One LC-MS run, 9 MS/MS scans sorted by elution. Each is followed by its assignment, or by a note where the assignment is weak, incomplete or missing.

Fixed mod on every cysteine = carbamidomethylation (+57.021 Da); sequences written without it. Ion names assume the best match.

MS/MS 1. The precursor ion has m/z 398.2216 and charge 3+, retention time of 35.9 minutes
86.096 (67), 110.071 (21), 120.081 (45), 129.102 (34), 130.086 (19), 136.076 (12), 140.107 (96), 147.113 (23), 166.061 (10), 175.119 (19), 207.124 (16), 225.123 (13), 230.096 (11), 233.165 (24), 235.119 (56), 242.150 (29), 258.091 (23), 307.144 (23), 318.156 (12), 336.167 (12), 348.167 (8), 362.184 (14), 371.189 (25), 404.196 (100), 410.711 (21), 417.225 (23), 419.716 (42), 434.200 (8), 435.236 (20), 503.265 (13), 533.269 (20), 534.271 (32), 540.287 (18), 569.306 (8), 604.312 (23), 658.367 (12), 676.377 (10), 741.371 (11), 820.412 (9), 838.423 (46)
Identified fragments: 147.113 is y1 +K | 307.144 is y2 +C | 404.196 is y3 +P | 503.265 is y4 +V | 604.312 is y5 +T | 741.371 is y6 +H | 371.189 is y6 2+ | 838.423 is y7 +P | 419.716 is y7 2+ | 540.287 is y9 2+ +GK[+56.0262] | 129.102 is y1-H2O | 130.086 is y1-NH3 | 362.184 is y6-H2O 2+ | 820.412 is y7-H2O | 410.711 is y7-H2O 2+ | 207.124 is internal-PH-CO | 230.096 is internal-PC-CO | 235.119 is internal-PH | 242.150 is internal-GK[+56.0262] | 258.091 is internal-PC | 318.156 is internal-PHT-H2O | 336.167 is internal-PHT | 435.236 is internal-PHTV | 86.096 is imm L/I | 110.071 is imm H
Candidate sequences:
- IGK[+56.0262]PHTVPCK 90%
Mods: propionylation on K3
Precursor mass error: -0.4 ppm
Backbone bonds with an ion: 8 of 9
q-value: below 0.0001

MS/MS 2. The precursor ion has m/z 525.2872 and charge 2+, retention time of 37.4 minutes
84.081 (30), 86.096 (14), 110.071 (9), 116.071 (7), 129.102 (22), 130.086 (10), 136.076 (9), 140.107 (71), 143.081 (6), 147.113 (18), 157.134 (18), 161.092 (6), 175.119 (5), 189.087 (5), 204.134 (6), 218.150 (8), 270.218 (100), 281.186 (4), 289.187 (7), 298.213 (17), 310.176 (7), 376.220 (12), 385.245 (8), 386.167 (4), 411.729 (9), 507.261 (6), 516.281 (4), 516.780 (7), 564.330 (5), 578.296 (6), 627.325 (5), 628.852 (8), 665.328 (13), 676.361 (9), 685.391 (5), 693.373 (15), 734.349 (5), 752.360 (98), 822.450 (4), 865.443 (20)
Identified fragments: 147.113 is y1 +K | 218.150 is y2 +A | 289.187 is y3 +A | 376.220 is y4 +S | 507.261 is y5 +M | 578.296 is y6 +A | 665.328 is y7 +S | 752.360 is y8 +S | 865.443 is y9 +L | 298.213 is b2 +K[+56.0262]L | 385.245 is b3 +S | 129.102 is y1-H2O | 130.086 is y1-NH3 | 734.349 is y8-H2O | 281.186 is b2-NH3 | 157.134 is a1 | 270.218 is a2 | 516.281 is prec-H2O 2+ | 143.081 is internal-AA | 84.081 is imm K-NH3 | 86.096 is imm L/I
Candidate sequences:
- K[+56.0262]LSSAMSAAK 85%
Mods: propionylation on K1
Precursor mass error: +1.1 ppm
Backbone bonds with an ion: 9 of 9
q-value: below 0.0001

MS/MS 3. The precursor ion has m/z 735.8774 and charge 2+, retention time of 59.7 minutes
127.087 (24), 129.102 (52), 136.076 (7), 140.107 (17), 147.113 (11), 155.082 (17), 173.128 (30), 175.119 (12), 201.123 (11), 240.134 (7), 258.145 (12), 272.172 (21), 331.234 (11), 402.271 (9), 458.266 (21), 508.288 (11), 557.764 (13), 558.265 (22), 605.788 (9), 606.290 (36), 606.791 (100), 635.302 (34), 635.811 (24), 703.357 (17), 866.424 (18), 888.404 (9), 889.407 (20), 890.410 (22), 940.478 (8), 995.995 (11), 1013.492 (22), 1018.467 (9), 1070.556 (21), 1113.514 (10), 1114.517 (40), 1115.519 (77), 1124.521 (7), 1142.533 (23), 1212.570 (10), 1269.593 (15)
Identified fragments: 147.113 is y1 +K | 331.234 is y2 +K[+56.0262] | 402.271 is y3 +A | 703.357 is y6 +GED | 866.424 is y7 +Y | 1013.492 is y8 +F | 1142.533 is y9 +E | 201.123 is b2 +SL | 129.102 is y1-H2O | 1124.521 is y9-H2O | 173.128 is a2 | 136.076 is imm Y
Candidate sequences:
- SLKEFYGEDAK[+56.0262]K 90%
Mods: propionylation on K11
Precursor mass error: +0.0 ppm
Backbone bonds with an ion: 8 of 11
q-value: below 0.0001

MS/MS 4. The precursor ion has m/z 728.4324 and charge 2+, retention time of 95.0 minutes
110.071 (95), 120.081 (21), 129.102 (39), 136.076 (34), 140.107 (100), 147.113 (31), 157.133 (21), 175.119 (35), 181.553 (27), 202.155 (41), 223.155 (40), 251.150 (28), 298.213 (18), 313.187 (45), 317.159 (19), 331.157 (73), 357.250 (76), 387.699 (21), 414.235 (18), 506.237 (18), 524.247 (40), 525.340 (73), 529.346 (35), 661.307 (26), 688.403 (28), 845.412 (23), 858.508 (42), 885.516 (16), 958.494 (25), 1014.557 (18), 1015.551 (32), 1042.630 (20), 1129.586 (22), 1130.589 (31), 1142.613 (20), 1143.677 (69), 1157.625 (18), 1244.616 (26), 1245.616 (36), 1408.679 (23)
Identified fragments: 147.113 is y1 +K | 357.250 is y3 +PL | 525.340 is y5 +PA | 688.403 is y6 +Y | 858.508 is y8 +GL | 1042.630 is y9 +K[+56.0262] | 1143.677 is y10 +T | 313.187 is b2 +K[+56.0262]Q | 414.235 is b3 +T | 129.102 is y1-H2O | 157.133 is a1 | 136.076 is imm Y
Candidate sequences:
- K[+56.0262]QTK[+56.0262]GLYPAPLK 90%
Mods: propionylation on K1 and propionylation on K4
Precursor mass error: +0.4 ppm
Backbone bonds with an ion: 7 of 11
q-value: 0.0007

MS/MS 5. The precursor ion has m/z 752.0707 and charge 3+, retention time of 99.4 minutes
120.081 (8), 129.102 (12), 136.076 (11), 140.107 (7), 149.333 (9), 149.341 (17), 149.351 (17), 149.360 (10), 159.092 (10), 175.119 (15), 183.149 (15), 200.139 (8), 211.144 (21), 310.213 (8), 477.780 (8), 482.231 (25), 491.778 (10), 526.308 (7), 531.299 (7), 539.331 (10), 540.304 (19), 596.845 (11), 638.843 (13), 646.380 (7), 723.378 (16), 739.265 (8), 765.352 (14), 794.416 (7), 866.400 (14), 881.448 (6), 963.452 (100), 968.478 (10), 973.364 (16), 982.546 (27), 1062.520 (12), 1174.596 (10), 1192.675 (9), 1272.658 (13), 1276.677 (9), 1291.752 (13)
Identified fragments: 175.119 is y1 +R | 765.352 is y6 | 866.400 is y7 +T | 963.452 is y8 +P | 482.231 is y8 2+ | 1062.520 is y9 +V | 1272.658 is y11 +PI | 982.546 is b9 | 491.778 is b9 2+ | 540.304 is b10 2+ +P | 1192.675 is b11 +I | 596.845 is b11 2+ | 1291.752 is b12 +V | 646.380 is b12 2+ | 531.299 is b10-H2O 2+ | 183.149 is internal-IP-CO | 211.144 is internal-IP | 310.213 is internal-PIV | 120.081 is imm F
Candidate sequences:
- KFGK[+56.0262]HGGTIPIVPTAEFQDR 35%

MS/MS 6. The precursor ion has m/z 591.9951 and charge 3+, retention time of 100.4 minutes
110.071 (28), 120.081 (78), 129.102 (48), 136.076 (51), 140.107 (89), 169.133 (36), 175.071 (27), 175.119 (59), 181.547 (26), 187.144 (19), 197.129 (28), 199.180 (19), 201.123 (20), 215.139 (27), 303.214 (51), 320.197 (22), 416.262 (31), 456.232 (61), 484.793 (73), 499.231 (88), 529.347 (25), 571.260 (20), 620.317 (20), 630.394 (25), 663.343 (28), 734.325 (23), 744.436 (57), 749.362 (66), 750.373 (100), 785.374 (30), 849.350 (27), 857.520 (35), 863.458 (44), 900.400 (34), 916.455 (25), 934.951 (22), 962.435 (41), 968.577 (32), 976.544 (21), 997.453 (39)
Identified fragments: 175.119 is y1 +R | 416.262 is y3 +LQ | 529.347 is y4 +L | 630.394 is y5 +T | 744.436 is y6 +N | 857.520 is y7 +L | 916.455 is b8 | 120.081 is b2-H2O 2+
Candidate sequences:
- KQMADTGK[+56.0262]LNTLLQR isolated at M+1 40%

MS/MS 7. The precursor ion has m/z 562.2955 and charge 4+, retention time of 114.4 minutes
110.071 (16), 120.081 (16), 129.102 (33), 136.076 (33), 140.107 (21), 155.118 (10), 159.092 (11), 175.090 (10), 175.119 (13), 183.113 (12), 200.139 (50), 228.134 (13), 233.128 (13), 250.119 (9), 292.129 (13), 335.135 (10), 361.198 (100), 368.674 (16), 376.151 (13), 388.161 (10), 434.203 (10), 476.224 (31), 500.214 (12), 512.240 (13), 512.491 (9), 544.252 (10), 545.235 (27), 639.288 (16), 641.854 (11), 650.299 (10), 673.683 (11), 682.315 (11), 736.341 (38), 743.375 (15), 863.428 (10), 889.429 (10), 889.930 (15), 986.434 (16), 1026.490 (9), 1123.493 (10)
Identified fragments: 175.119 is y1 +R | 361.198 is y2 +W | 476.224 is y3 +D | 639.288 is y4 +Y | 736.341 is y5 +P | 368.674 is y5 2+ | 986.434 is y7 +SY | 1123.493 is y8 +H | 889.429 is y13 2+ | 673.683 is y15 3+ +LK | 228.134 is b2 +NL | 200.139 is a2 | 376.151 is internal-PYD | 388.161 is internal-HSY | 110.071 is imm H | 136.076 is imm Y | 159.092 is imm W | 889.930 is y13 2+ M+1
Candidate sequences:
- NLLKEEK[+56.0262]LVHSYPYDWR 75%
- NLLK[+56.0262]EEKLVHSYPYDWR 10%
These differ only in where the modification sits.

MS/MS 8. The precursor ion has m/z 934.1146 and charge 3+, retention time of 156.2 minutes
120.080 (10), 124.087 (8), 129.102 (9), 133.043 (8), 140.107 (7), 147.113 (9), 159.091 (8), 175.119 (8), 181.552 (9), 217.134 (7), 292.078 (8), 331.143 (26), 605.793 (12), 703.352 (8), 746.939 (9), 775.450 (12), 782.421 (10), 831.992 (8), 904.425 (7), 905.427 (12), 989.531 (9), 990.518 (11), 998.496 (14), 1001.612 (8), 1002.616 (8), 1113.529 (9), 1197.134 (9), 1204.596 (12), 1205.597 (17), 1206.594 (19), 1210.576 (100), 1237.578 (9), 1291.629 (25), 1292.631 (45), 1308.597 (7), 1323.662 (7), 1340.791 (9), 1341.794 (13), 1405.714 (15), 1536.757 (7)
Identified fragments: 175.119 is y1 +R | 782.421 is y6 | 998.496 is y8 +TD | 1113.529 is y9 +D | 1210.576 is y10 +P | 605.793 is y10 2+ | 1323.662 is y11 +L | 120.080 is imm F
Candidate sequences:
- TK[+56.0262]QEEFESIEEALPDTDVLYMTR 40%

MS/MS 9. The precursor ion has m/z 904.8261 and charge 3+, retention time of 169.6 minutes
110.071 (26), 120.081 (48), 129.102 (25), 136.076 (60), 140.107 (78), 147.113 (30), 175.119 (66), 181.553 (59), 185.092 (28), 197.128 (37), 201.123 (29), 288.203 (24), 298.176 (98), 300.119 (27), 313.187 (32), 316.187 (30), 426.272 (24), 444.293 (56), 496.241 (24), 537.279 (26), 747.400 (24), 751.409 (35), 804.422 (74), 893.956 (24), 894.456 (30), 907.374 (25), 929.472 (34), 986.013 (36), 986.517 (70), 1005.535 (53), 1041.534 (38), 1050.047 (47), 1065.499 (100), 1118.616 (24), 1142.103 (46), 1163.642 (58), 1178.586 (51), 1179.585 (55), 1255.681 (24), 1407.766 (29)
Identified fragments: 147.113 is y1 +K | 1005.535 is y9 | 1118.616 is y10 +I | 1255.681 is y11 +H | 893.956 is y16 2+ | 929.472 is y17 2+ +A | 986.013 is y18 2+ +L | 1050.047 is y19 2+ +Q | 1142.103 is y20 2+ +K[+56.0262] | 316.187 is b3 +TTL | 129.102 is y1-H2O | 1041.534 is y19-NH3 2+ | 185.092 is b2-H2O | 298.176 is b3-H2O | 313.187 is internal-QLA | 426.272 is internal-LK[+56.0262]Q | 110.071 is imm H | 120.081 is imm F | 894.456 is y16 2+ M+1 | 986.517 is y18 2+ M+1
Candidate sequences:
- TTLLK[+56.0262]QLASEDISHITPTQGFNIK isolated at M+1 40%

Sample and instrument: Species listed for the study: Escherichia coli and Homo sapiens. Conditions of this sample: strain: A549; material: cells; treatment: no fixation; dose: 1 mM labeling reagent; time: 30 min labeling; medium: Ham's F-12K with 10% FBS. Digest: trypsin. Instrument: Orbitrap Eclipse, HCD.